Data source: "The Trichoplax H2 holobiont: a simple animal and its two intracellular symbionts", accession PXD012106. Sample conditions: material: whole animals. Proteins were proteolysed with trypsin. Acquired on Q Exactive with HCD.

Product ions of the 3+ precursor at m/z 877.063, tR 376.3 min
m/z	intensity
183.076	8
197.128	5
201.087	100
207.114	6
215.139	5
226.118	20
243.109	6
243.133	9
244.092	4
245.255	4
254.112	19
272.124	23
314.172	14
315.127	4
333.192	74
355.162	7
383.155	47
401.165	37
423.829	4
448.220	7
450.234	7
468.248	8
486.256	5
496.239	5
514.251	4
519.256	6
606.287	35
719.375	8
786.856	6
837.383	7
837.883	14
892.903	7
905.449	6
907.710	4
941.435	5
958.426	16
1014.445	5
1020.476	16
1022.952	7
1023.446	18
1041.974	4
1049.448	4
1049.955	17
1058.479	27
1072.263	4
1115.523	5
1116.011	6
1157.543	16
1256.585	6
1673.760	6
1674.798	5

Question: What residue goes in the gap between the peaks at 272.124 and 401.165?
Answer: A gap of 129.041 fits glutamate (E), residue mass 129.043.

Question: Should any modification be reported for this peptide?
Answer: No, there is none to report.

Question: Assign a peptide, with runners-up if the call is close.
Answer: EAAEIAENQTSNDVHDWISADWK (firm, 99%)

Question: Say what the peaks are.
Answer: y2 +WK = 333.192; y3 +D = 448.220; y4 +A = 519.256; y5 +S = 606.287; y6 +I = 719.375; y7 +W = 905.449; y8 +D = 1020.476; y9 +H = 1157.543; y13^2 = 786.856; y14 +T = 1673.760; y14^2 = 837.383; y16^2 +NQ = 958.426; y17^2 +E = 1022.952; y18^2 +A = 1058.479; b2 +EA = 201.087; b3 +A = 272.124; b4 +E = 401.165; b5 +I = 514.251; y15-17^2 = 892.903; y17-17^2 = 1014.445; y18-17^2 = 1049.955; b2-18 = 183.076; b3-18 = 254.112; b4-18 = 383.155; b5-18 = 496.239; a5 = 486.256; EI-28 internal = 215.139; NQ internal = 243.109; EI internal = 243.133; EN internal = 244.092; AEI internal = 314.172; y14^2 M+1 = 837.883